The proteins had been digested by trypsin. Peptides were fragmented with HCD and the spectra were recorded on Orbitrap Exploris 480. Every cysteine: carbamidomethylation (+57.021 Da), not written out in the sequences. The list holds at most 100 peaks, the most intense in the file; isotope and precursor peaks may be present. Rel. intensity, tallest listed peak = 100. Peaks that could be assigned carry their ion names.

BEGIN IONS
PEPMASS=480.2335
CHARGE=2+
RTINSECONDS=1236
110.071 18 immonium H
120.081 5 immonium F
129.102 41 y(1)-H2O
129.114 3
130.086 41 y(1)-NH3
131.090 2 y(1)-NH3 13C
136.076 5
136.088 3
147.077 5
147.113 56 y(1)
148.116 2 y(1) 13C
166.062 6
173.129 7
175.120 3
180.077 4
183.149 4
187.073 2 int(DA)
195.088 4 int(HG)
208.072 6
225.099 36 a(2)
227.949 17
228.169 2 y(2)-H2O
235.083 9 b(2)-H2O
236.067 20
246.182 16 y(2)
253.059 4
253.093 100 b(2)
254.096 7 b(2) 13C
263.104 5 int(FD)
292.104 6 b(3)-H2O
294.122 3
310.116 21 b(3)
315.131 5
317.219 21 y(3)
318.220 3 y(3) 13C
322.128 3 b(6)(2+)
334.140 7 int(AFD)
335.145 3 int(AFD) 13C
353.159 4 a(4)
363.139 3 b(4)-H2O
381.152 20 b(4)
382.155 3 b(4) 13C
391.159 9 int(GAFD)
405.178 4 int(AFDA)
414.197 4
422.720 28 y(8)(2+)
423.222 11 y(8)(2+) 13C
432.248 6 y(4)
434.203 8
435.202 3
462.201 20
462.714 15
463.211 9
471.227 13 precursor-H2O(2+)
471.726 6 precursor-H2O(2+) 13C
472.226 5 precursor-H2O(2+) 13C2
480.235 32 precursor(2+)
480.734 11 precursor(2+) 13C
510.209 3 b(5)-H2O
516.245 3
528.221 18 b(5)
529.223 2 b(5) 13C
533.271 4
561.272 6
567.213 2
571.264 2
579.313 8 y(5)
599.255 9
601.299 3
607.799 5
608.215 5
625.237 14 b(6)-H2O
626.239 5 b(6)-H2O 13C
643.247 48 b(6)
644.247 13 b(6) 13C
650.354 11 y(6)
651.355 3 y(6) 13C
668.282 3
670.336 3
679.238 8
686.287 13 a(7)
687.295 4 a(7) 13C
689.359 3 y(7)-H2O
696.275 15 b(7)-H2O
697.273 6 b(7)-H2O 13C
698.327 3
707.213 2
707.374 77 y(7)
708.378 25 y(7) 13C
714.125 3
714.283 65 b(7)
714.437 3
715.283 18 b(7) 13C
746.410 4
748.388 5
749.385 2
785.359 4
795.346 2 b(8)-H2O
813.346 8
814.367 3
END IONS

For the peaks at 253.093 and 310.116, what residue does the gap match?
The interval measures 57.023 and matches glycine (G), residue mass 57.021.

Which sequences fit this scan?
DHGAFDAVK 99%